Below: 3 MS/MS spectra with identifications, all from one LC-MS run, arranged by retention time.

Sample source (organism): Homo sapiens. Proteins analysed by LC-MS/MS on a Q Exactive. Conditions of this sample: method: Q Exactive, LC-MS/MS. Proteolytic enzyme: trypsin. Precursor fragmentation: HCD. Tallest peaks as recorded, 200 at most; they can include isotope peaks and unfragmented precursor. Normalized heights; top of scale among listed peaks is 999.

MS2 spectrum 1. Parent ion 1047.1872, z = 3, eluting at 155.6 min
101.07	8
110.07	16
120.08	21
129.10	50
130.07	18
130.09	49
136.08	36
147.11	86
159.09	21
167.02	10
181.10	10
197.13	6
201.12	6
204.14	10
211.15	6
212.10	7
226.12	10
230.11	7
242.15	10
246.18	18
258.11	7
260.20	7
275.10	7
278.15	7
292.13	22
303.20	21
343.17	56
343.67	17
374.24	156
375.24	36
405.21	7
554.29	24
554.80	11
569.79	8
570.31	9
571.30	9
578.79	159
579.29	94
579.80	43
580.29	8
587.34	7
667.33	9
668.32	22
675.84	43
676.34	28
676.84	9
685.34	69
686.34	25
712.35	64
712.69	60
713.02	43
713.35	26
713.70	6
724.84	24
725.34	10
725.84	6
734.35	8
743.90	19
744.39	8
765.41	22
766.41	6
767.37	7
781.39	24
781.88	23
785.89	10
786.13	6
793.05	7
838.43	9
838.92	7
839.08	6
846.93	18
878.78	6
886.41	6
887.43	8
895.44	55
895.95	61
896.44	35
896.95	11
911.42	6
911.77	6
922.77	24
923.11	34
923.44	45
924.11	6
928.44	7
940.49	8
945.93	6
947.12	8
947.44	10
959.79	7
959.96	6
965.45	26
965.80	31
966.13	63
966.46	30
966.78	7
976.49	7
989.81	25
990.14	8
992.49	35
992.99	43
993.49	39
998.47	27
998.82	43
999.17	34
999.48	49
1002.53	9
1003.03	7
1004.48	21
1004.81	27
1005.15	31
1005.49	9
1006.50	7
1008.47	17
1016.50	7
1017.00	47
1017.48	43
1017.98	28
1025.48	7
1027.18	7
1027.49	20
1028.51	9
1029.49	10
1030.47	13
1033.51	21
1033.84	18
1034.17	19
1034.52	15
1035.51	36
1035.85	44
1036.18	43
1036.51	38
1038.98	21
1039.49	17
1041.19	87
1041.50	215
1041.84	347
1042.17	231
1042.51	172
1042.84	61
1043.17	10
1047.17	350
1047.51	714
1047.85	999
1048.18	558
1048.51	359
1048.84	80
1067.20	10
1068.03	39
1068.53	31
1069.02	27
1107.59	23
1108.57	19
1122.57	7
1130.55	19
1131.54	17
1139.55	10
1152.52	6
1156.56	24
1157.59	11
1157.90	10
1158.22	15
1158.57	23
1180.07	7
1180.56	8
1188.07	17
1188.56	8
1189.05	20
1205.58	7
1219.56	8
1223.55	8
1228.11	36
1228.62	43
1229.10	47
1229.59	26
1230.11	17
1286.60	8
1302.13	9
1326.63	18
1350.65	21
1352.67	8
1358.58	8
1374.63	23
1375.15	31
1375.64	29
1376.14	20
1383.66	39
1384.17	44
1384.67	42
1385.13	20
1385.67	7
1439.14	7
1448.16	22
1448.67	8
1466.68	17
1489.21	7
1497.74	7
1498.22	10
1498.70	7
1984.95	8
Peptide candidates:
- GRRAEDGSVIDYELIDQDARDLYDAGVK (prob. 90%)
Calculated monoisotopic mass: 3138.5218 Da
Error: +5.7 ppm
Species: Homo sapiens
Fragment matches: 147.11: y1 | 246.18: y2 | 303.20: y3 | 374.24: y4 | 765.41: y7 | 1107.59: y10 | 554.29: y10 2+ | 1350.65: y12 | 675.84: y12 2+ | 992.49: y17 2+ | 1228.11: y22 2+ | 570.31: b5 | 685.34: b6 | 343.17: b6 2+ | 1156.56: b11 | 578.79: b11 2+ | 724.84: b13 2+ | 781.39: b14 2+ | 895.44: b16 2+ | 1017.00: b18 2+ | 1130.55: b20 2+ | 1188.07: b21 2+ | 1383.66: b24 2+ | 129.10: y1-H2O | 130.09: y1-NH3 | 1205.58: y11-NH3 | 667.33: b6-H2O | 668.32: b6-NH3 | 911.42: b9-NH3 | 1139.55: b11-NH3 | 569.79: b11-H2O 2+ | 1008.47: b18-NH3 2+ | 1374.63: b24-H2O 2+ | 1375.15: b24-NH3 2+ | 1041.19: p-H2O 3+ | 1041.50: p-NH3 3+ | 101.07: Imm-Q | 136.08: Imm-Y | 343.67: b6 2+ M+1 | 375.24: y4 M+1 | 554.80: y10 2+ M+1 | 579.29: b11 2+ M+1 | 579.80: b11 2+ M+2 | 580.29: b11 2+ M+3 | 676.34: y12 2+ M+1 | 676.84: y12 2+ M+2 | 686.34: b6 M+1 | 725.34: b13 2+ M+1 | 725.84: b13 2+ M+2 | 766.41: y7 M+1 | 781.88: b14 2+ M+1 | 895.95: b16 2+ M+1 | 896.44: b16 2+ M+2 | 896.95: b16 2+ M+3 | 992.99: y17 2+ M+1 | 993.49: y17 2+ M+2 | 1041.84: p-NH3 3+ M+1 | 1042.17: p-NH3 3+ M+2 | 1042.51: p-NH3 3+ M+3 | 1188.56: b21 2+ M+1 | 1189.05: b21 2+ M+2 | 1228.62: y22 2+ M+1 | 1384.17: b24 2+ M+1 | 1384.67: b24 2+ M+2

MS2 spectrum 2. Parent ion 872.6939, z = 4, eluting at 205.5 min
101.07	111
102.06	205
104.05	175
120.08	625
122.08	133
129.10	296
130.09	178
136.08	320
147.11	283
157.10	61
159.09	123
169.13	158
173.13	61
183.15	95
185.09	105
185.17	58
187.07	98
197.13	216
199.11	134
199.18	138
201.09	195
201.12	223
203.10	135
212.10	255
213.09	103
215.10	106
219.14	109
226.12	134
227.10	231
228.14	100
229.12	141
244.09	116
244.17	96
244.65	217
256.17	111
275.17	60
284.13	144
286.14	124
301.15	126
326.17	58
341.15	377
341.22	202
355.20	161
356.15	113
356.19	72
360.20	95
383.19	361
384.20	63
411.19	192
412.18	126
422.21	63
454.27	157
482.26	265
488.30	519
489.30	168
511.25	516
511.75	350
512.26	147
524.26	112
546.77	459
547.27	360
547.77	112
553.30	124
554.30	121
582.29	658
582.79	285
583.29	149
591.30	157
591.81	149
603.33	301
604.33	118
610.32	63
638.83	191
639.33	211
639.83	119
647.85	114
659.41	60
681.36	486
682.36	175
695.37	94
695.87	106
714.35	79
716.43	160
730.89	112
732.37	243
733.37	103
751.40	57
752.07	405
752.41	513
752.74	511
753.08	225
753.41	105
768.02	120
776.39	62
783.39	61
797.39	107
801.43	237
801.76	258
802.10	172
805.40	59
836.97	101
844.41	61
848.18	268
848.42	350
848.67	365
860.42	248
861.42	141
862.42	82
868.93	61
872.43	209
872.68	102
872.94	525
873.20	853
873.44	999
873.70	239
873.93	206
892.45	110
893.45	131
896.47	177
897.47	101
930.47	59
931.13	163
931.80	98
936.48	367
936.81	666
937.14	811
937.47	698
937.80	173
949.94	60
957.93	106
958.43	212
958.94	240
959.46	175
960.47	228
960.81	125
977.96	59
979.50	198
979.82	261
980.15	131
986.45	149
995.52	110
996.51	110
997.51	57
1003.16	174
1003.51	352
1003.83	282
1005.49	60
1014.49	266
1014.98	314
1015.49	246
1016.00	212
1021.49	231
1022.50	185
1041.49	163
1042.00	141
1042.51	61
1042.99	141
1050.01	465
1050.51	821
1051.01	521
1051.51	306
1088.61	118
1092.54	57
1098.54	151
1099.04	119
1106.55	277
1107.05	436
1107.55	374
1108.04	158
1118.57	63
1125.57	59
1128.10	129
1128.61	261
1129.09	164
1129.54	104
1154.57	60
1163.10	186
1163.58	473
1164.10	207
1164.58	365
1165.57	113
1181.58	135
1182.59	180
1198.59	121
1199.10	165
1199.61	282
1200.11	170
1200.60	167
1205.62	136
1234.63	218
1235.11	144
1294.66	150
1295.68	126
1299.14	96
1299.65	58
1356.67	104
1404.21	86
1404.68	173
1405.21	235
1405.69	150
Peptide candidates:
- VPEGVAGAPNEAALLALMERTGYSMVQEN(deam)GQRK (prob. 95%)
Calculated monoisotopic mass: 3486.7235 Da
Error: +6.6 ppm
Species: Homo sapiens
Fragment matches: 147.11: y1 | 488.30: y4 | 244.65: y4 2+ | 603.33: y5 | 732.37: y6 | 860.42: y7 | 1014.49: y17 2+ | 1050.01: y18 2+ | 1106.55: y19 2+ | 1163.10: y20 2+ | 1404.21: y25 2+ | 936.48: y25 3+ | 197.13: b2 | 326.17: b3 | 383.19: b4 | 482.26: b5 | 553.30: b6 | 610.32: b7 | 681.36: b8 | 892.45: b10 | 1021.49: b11 | 1092.54: b12 | 1163.58: b13 | 995.52: b20 2+ | 1199.61: b24 2+ | 129.10: y1-H2O | 130.09: y1-NH3 | 714.35: y6-H2O | 422.21: y7-NH3 2+ | 1005.49: y17-H2O 2+ | 1041.49: y18-NH3 2+ | 1154.57: y20-NH3 2+ | 169.13: a2 | 355.20: a4 | 454.27: a5 | 226.12: GAP internal | 228.14: GVA internal | 256.17: AAL internal | 284.13: PEG internal | 286.14: EGV internal | 341.15: PNE internal | 412.18: APNE internal | 511.25: PEGVAG internal | 101.07: Imm-Q | 102.06: Imm-E | 104.05: Imm-M | 136.08: Imm-Y | 384.20: b4 M+1 | 489.30: y4 M+1 | 512.26: PEGVAG internal M+1 | 604.33: y5 M+1 | 682.36: b8 M+1 | 733.37: y6 M+1 | 861.42: y7 M+1 | 862.42: y7 M+2 | 1014.98: y17 2+ M+1 | 1022.50: b11 M+1 | 1042.00: y18-NH3 2+ M+1 | 1050.51: y18 2+ M+1 | 1051.01: y18 2+ M+2 | 1051.51: y18 2+ M+3 | 1107.05: y19 2+ M+1 | 1107.55: y19 2+ M+2 | 1164.58: b13 M+1 | 1200.11: b24 2+ M+1 | 1200.60: b24 2+ M+2

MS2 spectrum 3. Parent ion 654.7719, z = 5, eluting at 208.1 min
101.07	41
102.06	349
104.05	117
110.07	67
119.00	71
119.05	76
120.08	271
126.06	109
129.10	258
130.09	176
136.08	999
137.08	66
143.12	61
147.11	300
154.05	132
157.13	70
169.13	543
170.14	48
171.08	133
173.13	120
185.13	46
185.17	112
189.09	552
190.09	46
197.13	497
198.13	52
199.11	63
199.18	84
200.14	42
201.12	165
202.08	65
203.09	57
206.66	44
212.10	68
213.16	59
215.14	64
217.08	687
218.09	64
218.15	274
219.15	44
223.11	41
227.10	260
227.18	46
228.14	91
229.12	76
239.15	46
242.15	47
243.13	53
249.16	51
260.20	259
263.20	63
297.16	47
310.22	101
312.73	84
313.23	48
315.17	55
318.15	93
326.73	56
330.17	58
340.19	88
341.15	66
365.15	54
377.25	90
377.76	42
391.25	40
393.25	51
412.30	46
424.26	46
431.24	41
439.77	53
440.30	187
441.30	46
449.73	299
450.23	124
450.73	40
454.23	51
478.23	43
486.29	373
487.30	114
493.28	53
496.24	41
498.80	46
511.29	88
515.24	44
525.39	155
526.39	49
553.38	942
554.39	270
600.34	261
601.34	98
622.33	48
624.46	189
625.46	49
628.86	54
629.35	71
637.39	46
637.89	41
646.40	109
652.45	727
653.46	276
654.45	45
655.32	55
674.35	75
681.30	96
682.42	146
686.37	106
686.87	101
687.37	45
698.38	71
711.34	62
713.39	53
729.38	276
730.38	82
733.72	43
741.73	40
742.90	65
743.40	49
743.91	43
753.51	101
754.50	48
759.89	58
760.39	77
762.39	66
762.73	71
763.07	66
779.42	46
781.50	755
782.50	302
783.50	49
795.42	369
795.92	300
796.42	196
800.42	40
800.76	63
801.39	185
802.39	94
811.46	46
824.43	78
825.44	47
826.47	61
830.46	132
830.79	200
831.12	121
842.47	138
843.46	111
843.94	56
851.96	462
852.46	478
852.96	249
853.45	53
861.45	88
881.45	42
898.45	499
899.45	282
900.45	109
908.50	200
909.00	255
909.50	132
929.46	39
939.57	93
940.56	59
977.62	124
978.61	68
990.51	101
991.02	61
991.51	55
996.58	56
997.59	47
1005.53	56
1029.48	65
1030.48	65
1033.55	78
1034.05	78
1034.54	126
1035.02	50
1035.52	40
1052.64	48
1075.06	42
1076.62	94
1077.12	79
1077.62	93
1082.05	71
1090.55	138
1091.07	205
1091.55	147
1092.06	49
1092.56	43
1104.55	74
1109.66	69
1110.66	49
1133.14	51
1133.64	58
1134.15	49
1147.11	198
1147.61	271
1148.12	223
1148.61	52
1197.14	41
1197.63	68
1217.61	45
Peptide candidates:
- VRALLVEPVINSYLLAERDLYLENPEIK (prob. 99%)
Calculated monoisotopic mass: 3268.8071 Da
Error: +4.9 ppm
Species: Homo sapiens
Fragment matches: 147.11: y1 | 260.20: y2 | 486.29: y4 | 600.34: y5 | 729.38: y6 | 842.47: y7 | 1005.53: y8 | 759.89: y12 2+ | 795.42: y13 2+ | 851.96: y14 2+ | 908.50: y15 2+ | 1033.55: y17 2+ | 1147.11: y19 2+ | 830.46: y21 3+ | 440.30: b4 | 553.38: b5 | 652.45: b6 | 326.73: b6 2+ | 781.50: b7 | 391.25: b7 2+ | 439.77: b8 2+ | 977.62: b9 | 646.40: b12 2+ | 1076.62: b19 2+ | 129.10: y1-H2O | 130.09: y1-NH3 | 686.37: y11-H2O 2+ | 1082.05: y18-NH3 2+ | 239.15: b2-NH3 | 120.08: b2-NH3 2+ | 637.39: b12-H2O 2+ | 412.30: a4 | 525.39: a5 | 624.46: a6 | 753.51: a7 | 157.13: AL-CO internal | 169.13: PV-CO internal | 185.13: AL internal | 185.17: LV-CO internal | 197.13: PV internal | 199.11: EP-CO internal | 199.18: LL-CO internal | 200.14: IN-CO internal | 201.12: VE-CO internal | 202.08: NS internal | 212.10: NP internal | 213.16: LV internal | 215.14: LE-CO internal | 227.10: EP internal | 227.18: LL internal | 228.14: IN internal | 229.12: VE internal | 243.13: LE internal | 297.16: INS-H2O internal | 310.22: PVI internal | 315.17: INS internal | 340.19: PEI internal | 341.15: ENP internal | 365.15: NSY internal | 424.26: PVIN internal | 454.23: LENP internal | 478.23: INSY internal | 511.29: PVINS internal | 674.35: PVINSY internal | 102.06: Imm-E | 136.08: Imm-Y | 137.08: Imm-Y M+1 | 170.14: PV-CO internal M+1 | 198.13: PV internal M+1 | 441.30: b4 M+1 | 487.30: y4 M+1 | 526.39: a5 M+1 | 554.39: b5 M+1 | 601.34: y5 M+1 | 625.46: a6 M+1 | 637.89: b12-H2O 2+ M+1 | 653.46: b6 M+1 | 686.87: y11-H2O 2+ M+1 | 687.37: y11-H2O 2+ M+2 | 760.39: y12 2+ M+1 | 782.50: b7 M+1 | 783.50: b7 M+2 | 795.92: y13 2+ M+1 | 796.42: y13 2+ M+2 | 830.79: y21 3+ M+1 | 831.12: y21 3+ M+2 | 852.46: y14 2+ M+1 | 852.96: y14 2+ M+2 | 909.00: y15 2+ M+1 | 909.50: y15 2+ M+2 | 1034.05: y17 2+ M+1 | 1034.54: y17 2+ M+2 | 1077.12: b19 2+ M+1 | 1077.62: b19 2+ M+2 | 1147.61: y19 2+ M+1 | 1148.12: y19 2+ M+2 | 1148.61: y19 2+ M+3